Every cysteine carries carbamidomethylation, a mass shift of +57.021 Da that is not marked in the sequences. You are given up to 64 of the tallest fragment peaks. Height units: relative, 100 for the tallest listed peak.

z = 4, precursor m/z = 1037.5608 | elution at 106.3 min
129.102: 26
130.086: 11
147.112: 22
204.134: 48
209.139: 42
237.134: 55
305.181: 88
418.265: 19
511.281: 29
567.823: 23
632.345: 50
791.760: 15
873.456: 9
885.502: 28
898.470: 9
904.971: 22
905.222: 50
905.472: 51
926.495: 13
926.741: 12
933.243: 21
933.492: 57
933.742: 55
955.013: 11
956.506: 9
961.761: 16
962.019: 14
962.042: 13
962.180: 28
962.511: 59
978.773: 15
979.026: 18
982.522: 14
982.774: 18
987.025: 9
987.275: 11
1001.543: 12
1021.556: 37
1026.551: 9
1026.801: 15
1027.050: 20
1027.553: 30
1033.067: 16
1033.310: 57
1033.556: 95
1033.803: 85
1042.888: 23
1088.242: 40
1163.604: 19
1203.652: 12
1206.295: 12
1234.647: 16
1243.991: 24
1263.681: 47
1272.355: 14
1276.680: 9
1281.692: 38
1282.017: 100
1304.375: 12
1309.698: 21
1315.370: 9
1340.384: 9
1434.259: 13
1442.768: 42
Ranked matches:
1. HVPRAVFVDLEPTVVDEVRTGTYRQLFHPEQLITGK (90%)
Chemical formula: C188H296N52O54 | Calculated monoisotopic mass: 4146.2014 Da | Error: +3.0 ppm | Share of listed intensity explained: 44% | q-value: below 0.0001 | Neutral mass: 4146.214 Da | Order not fixed by the main ion series: H1-V2, P3-D9, P12-D16, E17-H28, P29-E30
Peak labels:
147.112: y1
204.134: y2
305.181: y3
418.265: y4
885.502: y8
791.760: y20^3+
1442.768: y25^2+
962.180: y25^3+
1042.888: y27^3+
237.134: b2
1021.556: b9
511.281: b9^2+
567.823: b10^2+
1263.681: b11
632.345: b11^2+
1088.242: b28^3+
1163.604: b30^3+
1206.295: b31^3+
1243.991: b32^3+
1315.370: b34^3+
129.102: y1-H2O
130.086: y1-NH3
1434.259: y25-NH3^2+
209.139: a2
962.511: y25^3+ isotope

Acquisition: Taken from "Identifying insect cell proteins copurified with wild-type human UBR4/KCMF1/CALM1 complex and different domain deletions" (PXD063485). The sample analysed here came from Trichoplusia ni. Protease for the digest: trypsin. MS instrument: Orbitrap Exploris 480 | fragmentation: HCD.